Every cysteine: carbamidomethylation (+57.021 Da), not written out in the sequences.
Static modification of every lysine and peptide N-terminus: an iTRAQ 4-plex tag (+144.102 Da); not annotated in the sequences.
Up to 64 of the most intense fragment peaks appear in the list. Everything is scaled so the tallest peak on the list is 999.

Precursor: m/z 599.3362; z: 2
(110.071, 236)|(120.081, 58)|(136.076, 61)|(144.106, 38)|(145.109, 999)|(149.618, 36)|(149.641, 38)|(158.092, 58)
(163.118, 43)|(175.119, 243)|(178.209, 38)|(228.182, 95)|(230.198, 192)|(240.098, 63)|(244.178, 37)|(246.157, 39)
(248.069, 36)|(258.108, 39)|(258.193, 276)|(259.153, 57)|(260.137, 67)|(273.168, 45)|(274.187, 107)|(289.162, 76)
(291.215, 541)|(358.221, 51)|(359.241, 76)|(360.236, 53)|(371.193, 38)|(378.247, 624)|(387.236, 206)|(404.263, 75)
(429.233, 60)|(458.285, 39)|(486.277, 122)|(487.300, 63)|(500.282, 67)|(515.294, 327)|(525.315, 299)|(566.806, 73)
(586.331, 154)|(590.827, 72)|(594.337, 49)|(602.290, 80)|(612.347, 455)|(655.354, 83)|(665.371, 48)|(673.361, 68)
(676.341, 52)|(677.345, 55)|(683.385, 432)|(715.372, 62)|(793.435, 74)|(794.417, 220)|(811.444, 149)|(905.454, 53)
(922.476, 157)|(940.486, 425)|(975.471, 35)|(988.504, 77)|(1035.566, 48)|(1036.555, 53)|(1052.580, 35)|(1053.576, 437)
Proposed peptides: {"IEQASFSK": "near certain, 99%"}
Modifications: only the fixed ones
Theoretical neutral mass: 1196.6645 Da
Taxon: Mus musculus
Precursor neutral mass: 1196.658 Da
Cleavage: one end was not made by the enzyme
Peak assignments:
- 120.081: imm F
- 145.109: intact tag
- 230.198: a1
- 240.098: internal-EQ-H2O
- 258.108: internal-EQ
- 258.193: b1
- 274.187: y1-NH3
- 291.215: y1
- 359.241: a2
- 360.236: y2-H2O
- 378.247: y2
- 387.236: b2
- 487.300: a3
- 515.294: b3
- 525.315: y3
- 586.331: b4
- 590.827: parent-NH3++
- 594.337: y4-H2O
- 612.347: y4
- 655.354: b5-H2O
- 665.371: y5-H2O
- 673.361: b5
- 683.385: y5
- 793.435: y6-H2O
- 794.417: y6-NH3
- 811.444: y6
- 922.476: y7-H2O
- 940.486: y7

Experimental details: Sample source (organism): Mus musculus. Experimental condition: material: sperm; itraq mix: Cmtm4 knockout and wild type. Proteins were digested with trypsin. Data acquired on Q Exactive.